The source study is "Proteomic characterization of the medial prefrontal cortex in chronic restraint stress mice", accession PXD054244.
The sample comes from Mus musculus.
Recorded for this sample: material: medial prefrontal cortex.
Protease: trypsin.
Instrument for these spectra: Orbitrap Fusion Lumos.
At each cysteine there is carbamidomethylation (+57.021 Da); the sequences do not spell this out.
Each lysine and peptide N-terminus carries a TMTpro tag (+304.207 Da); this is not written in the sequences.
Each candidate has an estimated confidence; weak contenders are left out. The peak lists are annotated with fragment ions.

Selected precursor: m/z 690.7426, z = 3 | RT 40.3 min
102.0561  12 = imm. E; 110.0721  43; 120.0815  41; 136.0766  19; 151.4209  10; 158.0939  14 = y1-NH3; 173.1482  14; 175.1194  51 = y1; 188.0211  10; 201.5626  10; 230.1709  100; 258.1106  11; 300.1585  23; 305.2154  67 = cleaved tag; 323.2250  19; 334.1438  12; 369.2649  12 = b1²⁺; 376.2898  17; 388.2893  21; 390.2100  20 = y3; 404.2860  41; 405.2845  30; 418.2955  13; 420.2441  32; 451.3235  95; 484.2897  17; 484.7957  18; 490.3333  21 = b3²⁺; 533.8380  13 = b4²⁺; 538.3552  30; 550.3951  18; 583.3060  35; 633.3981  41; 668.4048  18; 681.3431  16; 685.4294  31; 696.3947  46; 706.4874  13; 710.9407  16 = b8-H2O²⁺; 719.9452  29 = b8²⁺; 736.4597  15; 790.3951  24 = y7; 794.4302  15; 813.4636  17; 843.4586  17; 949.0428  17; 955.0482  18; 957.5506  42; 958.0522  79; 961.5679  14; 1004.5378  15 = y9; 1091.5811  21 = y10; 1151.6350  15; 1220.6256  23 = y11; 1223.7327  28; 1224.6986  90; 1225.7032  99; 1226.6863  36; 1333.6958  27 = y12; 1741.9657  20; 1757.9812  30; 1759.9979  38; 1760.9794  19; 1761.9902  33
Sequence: KLESTLTGLEQSR
Confidence in the match: firm
Elemental formula: C77[13C]14H158N20[15N]4O29
Calculated mass: 2069.1978 Da
Precursor error: +4.0 ppm
Explained intensity: 20%
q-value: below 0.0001